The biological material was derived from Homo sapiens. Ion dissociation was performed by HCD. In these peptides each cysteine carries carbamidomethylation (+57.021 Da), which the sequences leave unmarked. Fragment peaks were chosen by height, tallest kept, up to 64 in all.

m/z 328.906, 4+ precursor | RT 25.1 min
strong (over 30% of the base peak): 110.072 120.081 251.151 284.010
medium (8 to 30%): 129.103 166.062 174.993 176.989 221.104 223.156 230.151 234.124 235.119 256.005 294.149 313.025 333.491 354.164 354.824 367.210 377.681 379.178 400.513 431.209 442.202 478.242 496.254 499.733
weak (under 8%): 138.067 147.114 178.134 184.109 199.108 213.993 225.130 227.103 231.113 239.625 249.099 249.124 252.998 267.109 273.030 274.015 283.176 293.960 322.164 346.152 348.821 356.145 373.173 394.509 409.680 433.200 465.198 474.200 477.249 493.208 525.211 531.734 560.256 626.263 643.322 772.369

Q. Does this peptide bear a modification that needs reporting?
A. Yes. Modification entry: oxidation on M9.

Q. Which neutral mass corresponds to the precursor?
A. Multiplying (m/z − 1.00728) by 4 gives a neutral mass of 1311.595 Da.

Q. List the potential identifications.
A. LHPEEFEHM(ox)K (99%)

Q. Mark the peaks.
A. 110.072 imm H, 251.151 b2, 120.081 imm F, 400.513 y9^3, 367.210 y3-CH4SO, 431.209 y3, 354.164 y5^2, 294.149 y2, 230.151 y2-CH4SO, 354.824 y8^3, 496.254 y4-CH4SO, 223.156 a2, 129.103 y1-H2O, 499.733 y8-CH4SO^2, 474.200 y7-H2O^2, 409.680 y6-H2O^2, 560.256 y4, 531.734 y8^2, 356.145 int PEE, 477.249 b4, 322.164 y5-CH4SO^2, 493.208 int HPEE, 643.322 y5-CH4SO, 147.114 y1, 772.369 y6-CH4SO

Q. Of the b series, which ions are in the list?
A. b2 and b4.

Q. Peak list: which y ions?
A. y1, y2, y3, y4, y5, y8 and y9.